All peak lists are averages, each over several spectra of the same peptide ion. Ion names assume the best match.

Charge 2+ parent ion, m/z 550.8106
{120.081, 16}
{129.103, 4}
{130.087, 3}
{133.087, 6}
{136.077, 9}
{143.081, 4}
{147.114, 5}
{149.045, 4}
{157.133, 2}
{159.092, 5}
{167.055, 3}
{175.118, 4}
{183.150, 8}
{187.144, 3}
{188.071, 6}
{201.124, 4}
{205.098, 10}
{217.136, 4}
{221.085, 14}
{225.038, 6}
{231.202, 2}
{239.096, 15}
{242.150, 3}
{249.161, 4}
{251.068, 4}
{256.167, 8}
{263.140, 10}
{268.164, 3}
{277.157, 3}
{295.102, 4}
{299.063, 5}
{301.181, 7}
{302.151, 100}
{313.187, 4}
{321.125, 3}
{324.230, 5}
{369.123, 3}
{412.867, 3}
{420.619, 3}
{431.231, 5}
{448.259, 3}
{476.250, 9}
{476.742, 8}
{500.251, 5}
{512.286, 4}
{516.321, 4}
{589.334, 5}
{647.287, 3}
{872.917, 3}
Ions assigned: 205.10 [y1] | 302.15 [y2] | 512.29 [y4] | 143.08 [b2] | 256.17 [b3] | 476.25 [b5] | 589.33 [b6] | 448.26 [a5] | 249.16 [internal LY-CO] | 268.16 [internal GIP] | 277.16 [internal LY] | 324.23 [internal IPL] | 431.23 [internal YGIP] | 136.08 [Imm-Y] | 159.09 [Imm-W]
Interpretation: AALYGIPLPW (confidence 0.99)
PTMs: none; Molecular formula: C56H81N11O12; Calculated mass: 1099.6066 Da; From protein: Cytochrome bd-I ubiquinol oxidase subunit 1 (cydA, P0ABJ9); Species: Escherichia coli; Order not shown by the fragments: Y4-G5, P7-L8

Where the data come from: Organism of origin: Escherichia coli. Note that fragmentation was by HCD.